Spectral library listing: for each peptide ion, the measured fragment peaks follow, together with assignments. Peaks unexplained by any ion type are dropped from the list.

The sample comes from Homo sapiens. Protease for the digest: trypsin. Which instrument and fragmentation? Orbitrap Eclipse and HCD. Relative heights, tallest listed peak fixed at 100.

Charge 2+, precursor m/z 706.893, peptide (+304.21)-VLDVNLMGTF
120.081	9	imm(F)
166.086	14	y1
249.123	6	y2-H2O
267.134	4	y2
306.145	17	y3-H2O
376.287	7	a1
404.283	27	b1
517.368	9	b2
632.394	100	b3
731.462	47	b4
817.509	12	a5
845.505	83	b5
930.592	7	a6
958.588	8	b6
Match confidence: 99%